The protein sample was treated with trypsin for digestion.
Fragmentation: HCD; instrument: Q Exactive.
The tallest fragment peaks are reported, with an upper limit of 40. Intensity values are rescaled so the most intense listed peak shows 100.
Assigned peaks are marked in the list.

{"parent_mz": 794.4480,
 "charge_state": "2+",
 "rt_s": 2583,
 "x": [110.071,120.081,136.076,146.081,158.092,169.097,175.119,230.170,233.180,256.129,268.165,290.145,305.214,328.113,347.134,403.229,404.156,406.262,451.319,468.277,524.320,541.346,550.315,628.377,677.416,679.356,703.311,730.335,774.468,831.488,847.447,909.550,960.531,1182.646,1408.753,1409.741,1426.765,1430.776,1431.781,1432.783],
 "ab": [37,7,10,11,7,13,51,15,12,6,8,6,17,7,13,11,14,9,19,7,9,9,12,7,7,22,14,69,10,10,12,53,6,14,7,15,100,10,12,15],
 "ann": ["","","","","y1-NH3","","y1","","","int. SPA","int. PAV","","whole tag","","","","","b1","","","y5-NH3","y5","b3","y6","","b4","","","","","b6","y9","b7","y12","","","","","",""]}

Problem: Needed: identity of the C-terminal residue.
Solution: Arginine (R).

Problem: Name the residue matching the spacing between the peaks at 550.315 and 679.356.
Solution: The match is glutamate (E): gap 129.041, residue mass 129.043.

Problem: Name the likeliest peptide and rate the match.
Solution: [+304.2071]-TGSEPALSPAVVR [good]

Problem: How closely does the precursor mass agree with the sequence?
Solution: The deviation from the calculated m/z of 794.4549 is -8.7 ppm.

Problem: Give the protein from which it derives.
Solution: Breast cancer anti-estrogen resistance protein 3 (BCAR3, O75815), residues 368 to 380.

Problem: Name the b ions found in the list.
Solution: b1, b3, b4, b6 and b7.

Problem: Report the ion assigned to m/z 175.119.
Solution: m/z 175.119 is labelled y1, which refers to the last residue (R), charge 1+.